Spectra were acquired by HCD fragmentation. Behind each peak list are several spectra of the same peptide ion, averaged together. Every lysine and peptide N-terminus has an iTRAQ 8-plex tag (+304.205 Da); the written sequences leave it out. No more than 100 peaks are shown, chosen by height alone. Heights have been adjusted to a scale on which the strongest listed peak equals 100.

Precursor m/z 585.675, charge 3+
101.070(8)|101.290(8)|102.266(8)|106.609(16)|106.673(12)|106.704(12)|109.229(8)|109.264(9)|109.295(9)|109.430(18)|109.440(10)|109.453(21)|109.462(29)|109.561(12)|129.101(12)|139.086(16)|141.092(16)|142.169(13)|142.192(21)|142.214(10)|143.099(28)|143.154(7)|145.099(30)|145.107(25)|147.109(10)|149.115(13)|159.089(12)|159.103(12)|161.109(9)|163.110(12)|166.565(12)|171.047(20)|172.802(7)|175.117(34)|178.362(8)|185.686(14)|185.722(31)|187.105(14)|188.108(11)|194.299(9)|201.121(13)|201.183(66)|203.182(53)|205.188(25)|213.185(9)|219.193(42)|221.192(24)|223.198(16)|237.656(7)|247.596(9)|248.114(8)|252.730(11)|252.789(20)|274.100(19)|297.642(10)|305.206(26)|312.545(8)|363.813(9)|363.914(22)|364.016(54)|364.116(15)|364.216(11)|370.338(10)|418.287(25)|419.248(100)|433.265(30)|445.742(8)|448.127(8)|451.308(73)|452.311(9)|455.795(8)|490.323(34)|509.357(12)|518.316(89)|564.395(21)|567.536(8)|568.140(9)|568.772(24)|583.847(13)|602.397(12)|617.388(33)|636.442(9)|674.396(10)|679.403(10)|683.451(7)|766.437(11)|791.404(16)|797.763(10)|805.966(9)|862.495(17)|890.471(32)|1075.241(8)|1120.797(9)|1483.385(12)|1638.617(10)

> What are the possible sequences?
NVVTGDVSDLK
Assignment confidence: near certain

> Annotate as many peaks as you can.
y1 +K (451.31); y2 +L (564.40); y3 +D (679.40); y4 +S (766.44); y5(2+) +V (433.27); b1 +N (419.25); b2 +V (518.32); b3 +V (617.39); b6 +TGD (890.47); a2 (490.32); internal TGD (274.10); tag ion (305.21); y1 iso1 (452.31)

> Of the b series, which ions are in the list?
b1, b2, b3 and b6.

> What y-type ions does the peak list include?
y1, y2, y3, y4 and y5.

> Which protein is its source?
Thioredoxin reductase 1, mitochondrial (NTR1, Q39243), residues 279 to 289 (not unique: other genes encoding it, 1).